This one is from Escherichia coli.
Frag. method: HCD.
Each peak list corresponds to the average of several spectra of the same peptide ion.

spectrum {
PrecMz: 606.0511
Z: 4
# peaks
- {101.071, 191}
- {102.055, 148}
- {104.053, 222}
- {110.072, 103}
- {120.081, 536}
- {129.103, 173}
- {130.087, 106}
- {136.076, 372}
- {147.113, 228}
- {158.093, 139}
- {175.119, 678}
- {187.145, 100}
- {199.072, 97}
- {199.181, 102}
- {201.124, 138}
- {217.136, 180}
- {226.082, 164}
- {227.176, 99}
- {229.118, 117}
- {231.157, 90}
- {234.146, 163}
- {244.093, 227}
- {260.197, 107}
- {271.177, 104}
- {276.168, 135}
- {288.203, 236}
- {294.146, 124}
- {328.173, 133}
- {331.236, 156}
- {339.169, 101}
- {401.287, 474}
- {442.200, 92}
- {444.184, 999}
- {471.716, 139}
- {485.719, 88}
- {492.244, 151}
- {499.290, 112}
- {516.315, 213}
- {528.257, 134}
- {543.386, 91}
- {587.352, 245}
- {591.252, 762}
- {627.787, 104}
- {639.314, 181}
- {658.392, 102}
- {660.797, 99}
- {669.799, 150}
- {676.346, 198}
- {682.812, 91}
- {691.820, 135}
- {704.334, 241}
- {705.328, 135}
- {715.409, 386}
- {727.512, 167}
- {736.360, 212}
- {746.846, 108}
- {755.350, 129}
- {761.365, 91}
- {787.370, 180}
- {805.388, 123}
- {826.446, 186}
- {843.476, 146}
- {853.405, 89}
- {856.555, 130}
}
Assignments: 101.071 -> immonium Q; 102.055 -> immonium E; 104.053 -> immonium M; 120.081 -> immonium F; 158.093 -> y1-NH3; 175.119 -> y1; 199.181 -> internal-IL-CO; 201.124 -> internal-DI-CO; 227.176 -> internal-IL; 229.118 -> internal-DI; 271.177 -> y2-NH3; 288.203 -> y2; 401.287 -> y3; 444.184 -> b4; 499.290 -> y4-NH3; 516.315 -> y4; 587.352 -> y5; 591.252 -> b5; 658.392 -> y6; 676.346 -> a6; 704.334 -> b6; 705.328 -> b6 13C; 715.409 -> y7; 787.370 -> b7-H2O; 805.388 -> b7; 826.446 -> y8-NH3; 843.476 -> y8
Rank 1: RGDDFITLNAEQAM(+15.99)QGAADILR
Confidence in the match: high, 99%
Backbone bonds with an ion: 12 of 21; Species: Escherichia coli